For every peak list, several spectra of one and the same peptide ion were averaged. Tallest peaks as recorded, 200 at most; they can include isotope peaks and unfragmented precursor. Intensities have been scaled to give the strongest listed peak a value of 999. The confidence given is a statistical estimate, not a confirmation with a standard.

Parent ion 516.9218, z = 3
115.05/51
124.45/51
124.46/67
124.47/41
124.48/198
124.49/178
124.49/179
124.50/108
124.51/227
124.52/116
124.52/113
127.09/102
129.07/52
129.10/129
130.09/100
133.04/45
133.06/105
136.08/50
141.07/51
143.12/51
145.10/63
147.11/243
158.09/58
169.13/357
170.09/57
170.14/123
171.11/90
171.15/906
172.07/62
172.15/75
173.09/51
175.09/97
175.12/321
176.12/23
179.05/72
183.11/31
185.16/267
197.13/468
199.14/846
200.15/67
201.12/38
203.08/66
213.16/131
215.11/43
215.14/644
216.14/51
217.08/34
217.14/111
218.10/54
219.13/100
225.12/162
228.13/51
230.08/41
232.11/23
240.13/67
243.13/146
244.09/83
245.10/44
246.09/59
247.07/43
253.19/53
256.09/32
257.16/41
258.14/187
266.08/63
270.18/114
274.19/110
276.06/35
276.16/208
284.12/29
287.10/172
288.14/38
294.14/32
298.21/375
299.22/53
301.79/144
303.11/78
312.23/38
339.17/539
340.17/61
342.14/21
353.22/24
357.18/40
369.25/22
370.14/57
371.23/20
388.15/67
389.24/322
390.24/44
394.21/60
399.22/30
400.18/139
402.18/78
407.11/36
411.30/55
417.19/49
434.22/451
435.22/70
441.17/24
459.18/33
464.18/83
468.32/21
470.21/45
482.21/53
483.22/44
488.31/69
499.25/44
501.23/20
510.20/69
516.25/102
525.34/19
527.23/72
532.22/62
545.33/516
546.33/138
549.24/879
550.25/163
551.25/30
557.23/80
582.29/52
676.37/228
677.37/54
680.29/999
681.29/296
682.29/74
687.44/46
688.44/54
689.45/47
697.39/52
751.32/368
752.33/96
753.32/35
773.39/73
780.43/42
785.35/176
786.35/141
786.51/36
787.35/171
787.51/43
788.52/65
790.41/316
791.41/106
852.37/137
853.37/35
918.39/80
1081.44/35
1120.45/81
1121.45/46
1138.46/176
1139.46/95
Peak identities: y5 = 680.29 | a2 = 171.15 | y4 = 549.24 | b2 = 199.14 | y3 = 434.22 | b3 = 298.21 | y6 = 751.32 | y1 = 175.12 | y5 isotope = 681.29 | y11 = 1138.46 | internal-GGGD = 287.10 | y4 isotope = 550.25 | y7 = 852.37 | internal-VLG = 270.18 | y2 = 274.19 | y6 isotope = 752.33 | y11 isotope = 1139.46 | y11-H2O = 1120.45 | a2 isotope = 172.15 | y5 2nd isotope = 682.29 | y3 isotope = 435.22 | b2 isotope = 200.15 | internal-GGG = 172.07 | y4-NH3 = 532.22 | y1-NH3 = 158.09 | b4 = 411.30 | b3 isotope = 299.22 | b8 = 697.39 | internal-LGG = 228.13 | y3-NH3 = 417.19 | y11-H2O isotope = 1121.45 | immonium C(cam) = 133.04 | b9-H2O = 780.43 | internal-GGD = 230.08 | y2-NH3 = 257.16 | internal-VVL = 312.23 | internal-MDC[Carbamidomethyl] = 407.11 | y6 2nd isotope = 753.32 | y10 = 1081.44 | y7 isotope = 853.37 | y4 2nd isotope = 551.25 | y1 isotope = 176.12 | internal-VVLG = 369.25 | b5 = 468.32 | b6 = 525.34
Candidate peptides:
1) VVVLGGGDTAMDC[Carbamidomethyl]VR - 99%
PTMs: carbamidomethylation on C13; Formula: C63H109N19O22S2; Intensity explained: 41%; Bonds covered: 12 of 14; Order not fixed by the main ion series: G7-D8

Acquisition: Origin (species): Escherichia coli. Spectra were acquired by HCD fragmentation.